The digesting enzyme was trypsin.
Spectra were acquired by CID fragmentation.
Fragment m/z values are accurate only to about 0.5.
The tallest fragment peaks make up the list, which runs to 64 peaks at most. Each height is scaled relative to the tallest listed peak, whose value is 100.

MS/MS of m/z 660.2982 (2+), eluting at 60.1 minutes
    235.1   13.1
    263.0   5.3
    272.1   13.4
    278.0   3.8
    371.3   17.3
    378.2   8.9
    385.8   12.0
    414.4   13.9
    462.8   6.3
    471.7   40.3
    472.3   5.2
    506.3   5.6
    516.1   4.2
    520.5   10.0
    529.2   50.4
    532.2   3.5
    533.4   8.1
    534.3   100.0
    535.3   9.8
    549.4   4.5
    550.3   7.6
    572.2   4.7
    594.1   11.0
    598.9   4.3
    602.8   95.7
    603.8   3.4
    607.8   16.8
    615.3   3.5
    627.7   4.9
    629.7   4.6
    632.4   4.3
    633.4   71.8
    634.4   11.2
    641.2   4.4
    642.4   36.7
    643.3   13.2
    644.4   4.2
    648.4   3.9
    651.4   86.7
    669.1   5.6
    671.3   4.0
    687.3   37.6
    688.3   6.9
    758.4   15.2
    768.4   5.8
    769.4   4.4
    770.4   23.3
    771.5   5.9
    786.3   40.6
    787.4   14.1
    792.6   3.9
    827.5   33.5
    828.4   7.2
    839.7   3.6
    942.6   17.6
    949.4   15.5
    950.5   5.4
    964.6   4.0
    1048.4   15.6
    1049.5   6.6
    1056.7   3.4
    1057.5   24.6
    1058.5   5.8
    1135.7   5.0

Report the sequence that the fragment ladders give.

The precursor ion at m/z 660.2982 carries charge 2+, so its neutral mass is 1318.582 Da.

Start at 19.018 (water plus a proton) and follow the y series from the C-terminus:
y2 272.1: +253.1 = possibly P + R (order not shown)
y3 371.3: +99.2 = V
y4 534.3: +163.0 = Y
y5 633.4: +99.1 = V
y6 770.4: +137.0 = H
y7 827.5: +57.1 = G
y8 942.6: +115.1 = D
y9 1057.5: +114.9 = D
Step from the last y ion to MH+: 262.1 = possibly D + F, or D + M(+15.99), or M + M, or V + Y (order not shown)

b series, read from the N-terminus, starting from a proton (1.007):
b2 263.0: +262.0 = possibly D + F, or D + M(+15.99), or M + M, or V + Y (order not shown)
b3 378.2: +115.2 = D
b5 550.3: +172.1 = possibly A + T, or D + G (order not shown)
b6 687.3: +137.0 = H
b7 786.3: +99.0 = V
b8 949.4: +163.1 = Y
b9 1048.4: +99.0 = V
From the last b ion up to MH+ less water: 253.2 = possibly P + R (order not shown)

Together the steps give [262.0]DDGHVYV[253.1], with each open stretch written as its mass.

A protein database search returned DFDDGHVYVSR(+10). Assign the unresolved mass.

262.0 Da is DF, whose residues add up to 262.095.
253.1 Da is SR(+10), whose residues add up to 253.141.
The peptide's calculated mass is 1318.582 Da.

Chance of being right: 99%
Fragment ions: 235.1 a2, 263.0 b2, 272.1 y2, 371.3 y3, 378.2 b3, 385.8 y6(2+), 414.4 y7(2+), 471.7 y8(2+), 520.5 y9-H2O(2+), 529.2 y9(2+), 532.2 b5-H2O, 534.3 y4, 535.3 y4 isotope, 550.3 b5, 602.8 y10(2+), 615.3 y5-H2O, 633.4 y5, 634.4 y5 isotope, 651.4 p-H2O(2+), 687.3 b6, 688.3 b6 isotope, 768.4 b7-H2O, 770.4 y6, 771.5 y6 isotope, 786.3 b7, 787.4 b7 isotope, 827.5 y7, 828.4 y7 isotope, 942.6 y8, 949.4 b8, 950.5 b8 isotope, 1048.4 b9, 1049.5 b9 isotope, 1057.5 y9, 1058.5 y9 isotope